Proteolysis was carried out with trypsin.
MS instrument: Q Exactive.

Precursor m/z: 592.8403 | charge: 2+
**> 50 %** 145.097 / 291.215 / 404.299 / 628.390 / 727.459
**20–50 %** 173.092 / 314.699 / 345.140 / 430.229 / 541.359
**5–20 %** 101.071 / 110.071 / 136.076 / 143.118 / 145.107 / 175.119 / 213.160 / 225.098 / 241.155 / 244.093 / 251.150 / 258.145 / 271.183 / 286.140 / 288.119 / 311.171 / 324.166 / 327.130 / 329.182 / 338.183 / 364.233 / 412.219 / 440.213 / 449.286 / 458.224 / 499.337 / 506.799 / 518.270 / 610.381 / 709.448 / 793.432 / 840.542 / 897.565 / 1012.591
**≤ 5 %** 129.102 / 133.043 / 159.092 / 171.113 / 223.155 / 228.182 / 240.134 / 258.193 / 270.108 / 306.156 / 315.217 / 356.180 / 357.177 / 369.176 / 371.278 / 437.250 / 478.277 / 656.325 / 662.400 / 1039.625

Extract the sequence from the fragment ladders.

The 2+ precursor ion, m/z 592.8403, has neutral mass 1183.666 Da.

y series, reading in from the C-terminus, initial value water plus a proton (19.018):
y1 291.215: +272.197 = K(+144.10)
y2 404.299: +113.084 = L/I
y3 541.359: +137.060 = H
y4 628.390: +87.031 = S
y5 727.459: +99.069 = V
y6 840.542: +113.083 = L/I
y7 897.565: +57.023 = G
y8 1012.591: +115.026 = D
Whole peptide (MH+) minus the last y ion: 172.08 = a gap (could be A + T, in either order)

The b ladder begins at 1.007 (a proton) and is read from the N-terminus:
b2 173.092: +172.085 = a gap (could be A + T, in either order)
b3 288.119: +115.027 = D
b4 345.140: +57.021 = G
b5 458.224: +113.084 = L/I

Result: (172.085 Da)DGLVSHLK(itraq4), incomplete where a mass is shown. Read L as L or I.

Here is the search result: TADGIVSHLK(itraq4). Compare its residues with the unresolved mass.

TA accounts for the 172.085 gap (calc. 172.085).
Its calculated mass is 1183.668 Da, and the precursor gives 1183.666.

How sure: confident
Peaks accounted for: y2 404.30 | y1 291.22 | y4 628.39 | y5 727.46 | a2 145.10 | y3 541.36 | b2 173.09 | b4 345.14 | a5 430.23 | y8 1012.59 | SH internal 225.10 | b3 288.12 | y7 897.57 | VSH internal 324.17 | y5^2 364.23 | H immonium 110.07 | DGI internal 286.14 | b4-H2O 327.13 | ADG internal 244.09 | b5-H2O 440.21 | y7^2 449.29 | GI-CO internal 143.12 | b5 458.22 | SHL internal 338.18 | y8^2 506.80 | y6 840.54 | y4-H2O 610.38 | y5-H2O 709.45 | IV internal 213.16 | HL internal 251.15 | VSH-H2O internal 306.16 | IVSH internal 437.25 | ADGI internal 357.18 | GI internal 171.11 | b3-H2O 270.11 | HL-CO internal 223.16